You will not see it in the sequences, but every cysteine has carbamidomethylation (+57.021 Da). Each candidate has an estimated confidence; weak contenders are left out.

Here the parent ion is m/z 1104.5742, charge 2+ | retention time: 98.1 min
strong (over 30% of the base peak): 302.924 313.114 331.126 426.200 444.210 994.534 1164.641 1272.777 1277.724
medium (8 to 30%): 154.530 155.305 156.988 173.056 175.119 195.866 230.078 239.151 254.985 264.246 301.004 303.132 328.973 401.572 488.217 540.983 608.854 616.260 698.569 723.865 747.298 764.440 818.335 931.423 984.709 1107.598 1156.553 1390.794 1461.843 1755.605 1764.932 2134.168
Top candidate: (+43.01)-EGTIGDMAILGITESFQVKR [0.90]
Chemical formula: C95H158N26O32S
Error: +3.7 ppm
Bond coverage: 12 of 19
Protein: T-complex protein 1 subunit beta (CCT2, P78371)
Residues: 482-501
Order taken from the database: G5-D6, G11-I12, T13-E14, S15-K19
Peak identities:
173.056 b1
175.119 y1
230.078 b2
303.132 a3
313.114 b3-H2O
331.126 b3
426.200 b4-H2O
444.210 b4
616.260 b6
747.298 b7
764.440 y6
818.335 b8
931.423 b9
994.534 y8
1164.641 y10
1277.724 y11
1461.843 y13
1764.932 y16

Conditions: Taxonomy: Homo sapiens. The sample: material: cells; treatment: in situ cross-linking with DSS; extract: anti-CCT antibody immunoprecipitation. enzyme=trypsin. Instrument: Q Exactive HF, HCD.